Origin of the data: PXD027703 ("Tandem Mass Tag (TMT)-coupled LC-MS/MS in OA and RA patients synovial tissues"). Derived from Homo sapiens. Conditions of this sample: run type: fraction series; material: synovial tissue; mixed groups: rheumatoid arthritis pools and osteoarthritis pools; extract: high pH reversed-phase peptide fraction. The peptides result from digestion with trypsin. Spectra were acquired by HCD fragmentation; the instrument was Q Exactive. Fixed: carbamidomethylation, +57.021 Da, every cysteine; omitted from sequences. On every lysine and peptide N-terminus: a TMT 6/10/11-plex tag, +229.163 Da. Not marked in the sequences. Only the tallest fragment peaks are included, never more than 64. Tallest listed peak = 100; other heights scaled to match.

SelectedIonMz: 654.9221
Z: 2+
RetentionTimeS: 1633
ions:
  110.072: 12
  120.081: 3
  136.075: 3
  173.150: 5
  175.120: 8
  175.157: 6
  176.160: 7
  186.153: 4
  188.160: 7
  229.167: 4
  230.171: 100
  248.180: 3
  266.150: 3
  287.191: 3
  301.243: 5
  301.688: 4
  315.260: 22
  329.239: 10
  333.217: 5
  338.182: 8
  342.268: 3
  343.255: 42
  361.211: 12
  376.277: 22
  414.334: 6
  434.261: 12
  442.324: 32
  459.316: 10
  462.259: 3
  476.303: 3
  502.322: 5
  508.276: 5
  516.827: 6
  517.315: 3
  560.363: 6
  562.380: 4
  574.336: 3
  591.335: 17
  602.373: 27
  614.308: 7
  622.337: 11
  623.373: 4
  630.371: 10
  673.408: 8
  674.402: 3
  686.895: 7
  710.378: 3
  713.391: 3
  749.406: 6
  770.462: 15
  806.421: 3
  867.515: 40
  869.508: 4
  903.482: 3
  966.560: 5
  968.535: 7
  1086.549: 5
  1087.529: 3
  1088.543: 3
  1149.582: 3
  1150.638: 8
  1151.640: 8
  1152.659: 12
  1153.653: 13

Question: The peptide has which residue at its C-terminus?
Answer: That is lysine (K).

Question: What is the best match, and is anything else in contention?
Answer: IVPPAPEK
Estimated confidence: 0.99

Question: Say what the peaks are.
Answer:
- intact tag, 230.171
- PPA internal, 266.150
- a1, 315.260
- b1, 343.255
- y1, 376.277
- y6^2+, 434.261
- b2, 442.324
- y3, 602.373
- y4, 673.408
- y5, 770.462
- y6, 867.515

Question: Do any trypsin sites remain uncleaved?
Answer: No missed sites.

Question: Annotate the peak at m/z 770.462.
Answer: The signal at m/z 770.462 corresponds to y5, namely the last 5 residues (PAPEK), charge 1+.